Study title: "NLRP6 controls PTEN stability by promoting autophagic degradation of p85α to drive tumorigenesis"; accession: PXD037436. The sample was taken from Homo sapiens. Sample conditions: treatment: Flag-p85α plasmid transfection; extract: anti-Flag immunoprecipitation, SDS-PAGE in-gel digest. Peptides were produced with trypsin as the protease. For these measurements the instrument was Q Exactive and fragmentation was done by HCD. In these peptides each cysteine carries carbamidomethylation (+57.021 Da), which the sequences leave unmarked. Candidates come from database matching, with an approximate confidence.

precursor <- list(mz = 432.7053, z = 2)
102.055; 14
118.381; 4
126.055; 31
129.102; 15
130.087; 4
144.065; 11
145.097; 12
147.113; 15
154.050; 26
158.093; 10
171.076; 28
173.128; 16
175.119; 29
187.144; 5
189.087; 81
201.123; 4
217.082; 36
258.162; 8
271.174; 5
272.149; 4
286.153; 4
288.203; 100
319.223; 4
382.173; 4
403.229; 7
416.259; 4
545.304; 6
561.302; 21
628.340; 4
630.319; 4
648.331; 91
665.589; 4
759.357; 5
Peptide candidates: {"SESGTDLR": "very strong"}
Modified residues: none; Theoretical neutral mass: 863.3985 Da; Precursor error: -2.8 ppm; Share of listed intensity explained: 66%; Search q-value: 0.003; Protein match: Transcriptional repressor NF-X1 (NFX1, Q12986); Observed mass: 863.396 Da
Interpreted peaks: 175.119 -> y1 +R, 288.203 -> y2 +L, 403.229 -> y3 +D, 561.302 -> y5 +GT, 648.331 -> y6 +S, 217.082 -> b2 +SE, 158.093 -> y1-NH3, 271.174 -> y2-NH3, 272.149 -> y5-H2O 2+, 630.319 -> y6-H2O, 759.357 -> y7-H2O, 189.087 -> a2, 102.055 -> imm(E)